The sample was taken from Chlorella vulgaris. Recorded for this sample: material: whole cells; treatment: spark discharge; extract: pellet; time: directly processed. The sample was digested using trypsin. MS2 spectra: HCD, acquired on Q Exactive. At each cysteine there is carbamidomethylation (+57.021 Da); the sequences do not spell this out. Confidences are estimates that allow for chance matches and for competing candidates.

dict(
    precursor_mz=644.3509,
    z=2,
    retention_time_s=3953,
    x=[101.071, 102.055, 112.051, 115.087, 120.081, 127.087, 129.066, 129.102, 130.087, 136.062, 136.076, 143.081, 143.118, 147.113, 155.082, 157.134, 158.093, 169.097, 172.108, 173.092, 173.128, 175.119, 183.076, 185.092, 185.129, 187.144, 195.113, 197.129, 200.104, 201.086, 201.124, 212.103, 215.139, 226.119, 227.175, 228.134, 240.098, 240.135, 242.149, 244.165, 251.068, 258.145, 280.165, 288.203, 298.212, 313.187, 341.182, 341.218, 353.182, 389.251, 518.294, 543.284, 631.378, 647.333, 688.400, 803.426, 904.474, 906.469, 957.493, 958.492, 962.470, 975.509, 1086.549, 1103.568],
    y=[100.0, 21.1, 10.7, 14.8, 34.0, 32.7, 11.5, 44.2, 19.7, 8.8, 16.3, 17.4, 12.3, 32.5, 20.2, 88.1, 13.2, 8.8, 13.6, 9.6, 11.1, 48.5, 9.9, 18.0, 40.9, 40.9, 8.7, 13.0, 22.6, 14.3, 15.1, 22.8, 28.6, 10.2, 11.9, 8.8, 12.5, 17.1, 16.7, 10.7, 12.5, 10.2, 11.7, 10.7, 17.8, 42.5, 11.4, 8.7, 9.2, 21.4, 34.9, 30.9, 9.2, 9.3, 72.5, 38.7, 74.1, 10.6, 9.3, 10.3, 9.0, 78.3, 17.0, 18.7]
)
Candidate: ALQATDGIETLR
Estimated confidence: 99%
Lower-ranked matches: none in contention
Chemical formula: C54H94N16O20; Mass error: +3.3 ppm; Intensity explained: 63%; Precursor neutral mass: 1286.687 Da; Order not fixed by the main ion series: A1-L2
Fragment assignments: imm(Q) 101.071; imm(E) 102.055; internal AT-H2O 155.082; a2 157.134; y1-NH3 158.093; internal QA-CO 172.108; internal AT 173.092; y1 175.119; b2 185.129; internal TL-CO 187.144; internal TL-H2O 197.129; internal QA 200.104; internal TL 215.139; internal LQ 242.149; y2 288.203; b3 313.187; y3 389.251; y4 518.294; y10-H2O^2 543.284; y5 631.378; y6 688.400; y7 803.426; y8 904.474; y9-H2O 957.493; y9-NH3 958.492; y9 975.509; y10-NH3 1086.549; y10 1103.568